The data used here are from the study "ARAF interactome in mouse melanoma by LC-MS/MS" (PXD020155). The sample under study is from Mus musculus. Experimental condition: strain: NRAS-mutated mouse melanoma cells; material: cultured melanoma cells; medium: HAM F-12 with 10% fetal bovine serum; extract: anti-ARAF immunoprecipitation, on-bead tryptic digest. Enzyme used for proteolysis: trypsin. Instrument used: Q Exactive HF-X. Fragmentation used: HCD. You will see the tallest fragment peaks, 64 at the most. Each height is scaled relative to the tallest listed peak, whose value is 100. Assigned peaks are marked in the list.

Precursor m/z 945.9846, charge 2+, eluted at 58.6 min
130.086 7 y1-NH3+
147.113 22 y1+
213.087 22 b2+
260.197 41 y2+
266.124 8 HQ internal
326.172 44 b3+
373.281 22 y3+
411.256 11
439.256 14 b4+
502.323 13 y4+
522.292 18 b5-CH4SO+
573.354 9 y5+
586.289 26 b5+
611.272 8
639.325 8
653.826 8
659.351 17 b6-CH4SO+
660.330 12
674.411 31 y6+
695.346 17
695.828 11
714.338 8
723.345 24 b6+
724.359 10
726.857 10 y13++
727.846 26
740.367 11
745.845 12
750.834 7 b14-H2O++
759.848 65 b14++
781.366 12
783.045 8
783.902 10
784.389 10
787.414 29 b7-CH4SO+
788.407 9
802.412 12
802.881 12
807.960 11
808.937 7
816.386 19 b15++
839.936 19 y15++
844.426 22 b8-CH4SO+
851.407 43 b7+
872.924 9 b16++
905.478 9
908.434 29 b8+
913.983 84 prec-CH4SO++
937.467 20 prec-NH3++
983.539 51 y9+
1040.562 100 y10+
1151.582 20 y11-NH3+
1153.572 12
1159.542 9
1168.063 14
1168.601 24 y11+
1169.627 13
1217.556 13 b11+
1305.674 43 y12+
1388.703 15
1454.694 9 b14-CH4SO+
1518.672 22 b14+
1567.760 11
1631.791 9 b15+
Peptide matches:
1) PDLLM[Oxidation]HQGPPDTAEIIK	very strong
Molecular formula: C83H135N21O27S | Calculated mass: 1889.9557 Da | Error: -0.6 ppm | Intensity explained: 76% | Cleavages seen: 13 of 16 | Specificity: one end was not made by the enzyme | Residues the ladder does not order: P1-D2, P9-D11